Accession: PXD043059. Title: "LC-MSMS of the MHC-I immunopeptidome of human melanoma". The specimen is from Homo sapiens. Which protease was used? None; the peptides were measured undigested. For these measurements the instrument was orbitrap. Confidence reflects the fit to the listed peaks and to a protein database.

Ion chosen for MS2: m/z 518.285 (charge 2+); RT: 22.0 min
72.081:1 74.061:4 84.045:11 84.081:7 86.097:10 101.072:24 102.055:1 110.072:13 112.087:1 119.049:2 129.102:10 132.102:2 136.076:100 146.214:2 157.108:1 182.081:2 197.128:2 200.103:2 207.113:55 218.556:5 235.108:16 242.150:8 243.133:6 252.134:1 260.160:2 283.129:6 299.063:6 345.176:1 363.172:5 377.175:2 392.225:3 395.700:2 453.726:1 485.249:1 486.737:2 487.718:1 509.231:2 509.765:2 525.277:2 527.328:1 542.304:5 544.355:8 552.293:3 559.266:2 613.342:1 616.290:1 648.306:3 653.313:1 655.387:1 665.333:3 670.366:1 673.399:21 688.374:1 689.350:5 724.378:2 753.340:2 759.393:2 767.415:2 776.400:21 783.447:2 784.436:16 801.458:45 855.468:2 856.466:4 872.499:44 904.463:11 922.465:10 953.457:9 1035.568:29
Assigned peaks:
- y1 +L, 132.102
- y2 +Q, 260.160
- y4 +RK, 544.355
- y5 +E, 673.399
- y6 +Q, 801.458
- y7 +A, 872.499
- b2 +YA, 235.108
- b5 +QER, 648.306
- b6 +K, 776.400
- b7 +Q, 904.463
- y2-H2O, 242.150
- y2-NH3, 243.133
- y4-NH3, 527.328
- y5-H2O, 655.387
- y6-H2O, 783.447
- y6-NH3, 784.436
- y6-H2O 2+, 392.225
- y7-NH3, 855.468
- a2, 207.113
- prec-NH3 2+, 509.765
- internal-AQ, 200.103
- internal-AQER, 485.249
- internal-QERK, 542.304
- immonium E-H2O, 84.045
- immonium K-NH3, 84.081
- immonium L/I, 86.097
- immonium Q, 101.072
- immonium E, 102.055
- immonium R-NH3, 112.087
- immonium Y, 136.076
Likeliest peptide: YAQERKQL 0.99
Mods: none
Formula: C45H74N14O14
Monoisotopic mass: 1034.5509 Da
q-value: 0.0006
From protein: Trafficking protein particle complex subunit 11 (TRAPPC11, Q7Z392)
Residues: 356-363
Species: Homo sapiens